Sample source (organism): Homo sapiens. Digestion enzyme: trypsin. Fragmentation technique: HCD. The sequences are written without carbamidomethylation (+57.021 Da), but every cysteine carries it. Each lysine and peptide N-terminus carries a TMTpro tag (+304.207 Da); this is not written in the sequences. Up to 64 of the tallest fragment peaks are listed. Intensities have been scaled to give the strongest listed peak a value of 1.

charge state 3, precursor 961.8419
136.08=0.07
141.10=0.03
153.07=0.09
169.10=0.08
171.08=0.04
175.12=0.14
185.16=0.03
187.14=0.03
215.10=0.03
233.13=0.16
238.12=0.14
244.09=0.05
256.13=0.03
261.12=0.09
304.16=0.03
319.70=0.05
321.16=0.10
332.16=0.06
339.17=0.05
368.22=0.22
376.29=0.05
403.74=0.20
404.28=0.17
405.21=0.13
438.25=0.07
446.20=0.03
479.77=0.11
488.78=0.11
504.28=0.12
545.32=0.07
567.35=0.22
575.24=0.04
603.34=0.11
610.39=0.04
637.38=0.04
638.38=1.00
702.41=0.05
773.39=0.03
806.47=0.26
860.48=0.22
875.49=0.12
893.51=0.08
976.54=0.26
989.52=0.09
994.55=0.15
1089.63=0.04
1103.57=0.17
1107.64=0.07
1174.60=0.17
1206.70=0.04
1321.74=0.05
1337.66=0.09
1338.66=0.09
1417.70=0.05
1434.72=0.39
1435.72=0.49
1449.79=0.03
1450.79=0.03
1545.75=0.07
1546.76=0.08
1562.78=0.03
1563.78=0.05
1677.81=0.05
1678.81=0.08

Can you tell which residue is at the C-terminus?
That is arginine (R).

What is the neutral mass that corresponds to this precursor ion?
Computed: 2882.504 Da. Method: (m/z − 1.00728) × 3.

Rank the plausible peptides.
VYAPASTLVDQPYANEGTVVVTER (0.99)

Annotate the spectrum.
{"136.08": "imm Y", "141.10": "internal-AP-CO", "169.10": "internal-AP", "175.12": "y1", "215.10": "internal-VD", "233.13": "internal-PY-CO", "238.12": "internal-PAS-H2O", "244.09": "internal-DQ", "256.13": "internal-PAS", "261.12": "internal-PY", "304.16": "y2", "332.16": "internal-YAP", "376.29": "a1", "404.28": "b1", "405.21": "y3", "446.20": "internal-PYAN", "504.28": "y4", "567.35": "b2", "575.24": "internal-PYANE", "603.34": "y5", "610.39": "a3", "638.38": "b3", "702.41": "y6", "773.39": "y14-NH3 2+", "806.47": "b5", "860.48": "y8", "875.49": "b6-H2O", "893.51": "b6", "976.54": "b7-H2O", "989.52": "y9", "994.55": "b7", "1089.63": "b8-H2O", "1103.57": "y10", "1107.64": "b8", "1174.60": "y11", "1206.70": "b9", "1321.74": "b10", "1337.66": "y12", "1338.66": "y12 isotope", "1417.70": "y13-NH3", "1434.72": "y13", "1435.72": "y13 isotope", "1449.79": "b11", "1450.79": "b11 isotope", "1545.75": "y14-NH3", "1546.76": "y14-NH3 isotope", "1562.78": "y14", "1563.78": "y14 isotope", "1677.81": "y15", "1678.81": "y15 isotope"}